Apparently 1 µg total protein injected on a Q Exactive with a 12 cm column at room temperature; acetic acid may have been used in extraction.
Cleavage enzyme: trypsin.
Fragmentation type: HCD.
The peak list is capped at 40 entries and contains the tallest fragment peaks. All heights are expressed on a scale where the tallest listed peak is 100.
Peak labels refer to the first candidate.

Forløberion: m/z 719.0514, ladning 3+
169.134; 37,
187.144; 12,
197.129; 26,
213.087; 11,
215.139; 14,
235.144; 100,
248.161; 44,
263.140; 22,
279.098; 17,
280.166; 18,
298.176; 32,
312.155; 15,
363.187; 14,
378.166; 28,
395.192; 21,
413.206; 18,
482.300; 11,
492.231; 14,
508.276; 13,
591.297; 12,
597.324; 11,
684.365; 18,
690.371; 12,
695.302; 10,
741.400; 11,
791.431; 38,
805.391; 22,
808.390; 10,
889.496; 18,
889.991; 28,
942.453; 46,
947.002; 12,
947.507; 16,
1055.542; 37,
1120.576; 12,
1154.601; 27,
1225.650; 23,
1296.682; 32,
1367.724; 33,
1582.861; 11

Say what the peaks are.
- 248.161: y2 +TK
- 363.187: y3 +D
- 492.231: y4 +E
- 591.297: y5 +V
- 690.371: y6 +V
- 805.391: y7 +D
- 942.453: y8 +H
- 1055.542: y9 +L
- 1154.601: y10 +V
- 1225.650: y11 +A
- 1296.682: y12 +A
- 1367.724: y13 +A
- 684.365: y13 2+
- 791.431: y15 2+ +TL
- 889.496: y17 2+ +PV
- 947.002: y18 2+ +D
- 263.140: b2 +VY
- 378.166: b3 +D
- 235.144: a2
- 169.134: PV-CO internal
- 187.144: TL-CO internal
- 197.129: PV internal
- 213.087: DP internal
- 215.139: TL internal
- 279.098: YD internal
- 280.166: PVT-H2O internal
- 298.176: PVT internal
- 312.155: DPV internal
- 413.206: DPVT internal
- 482.300: PVTLA internal
- 889.991: y17 2+ 13C
- 947.507: y18 2+ 13C

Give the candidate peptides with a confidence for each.
1. VYDPVTLAAAVLHDVVEDTK (99%)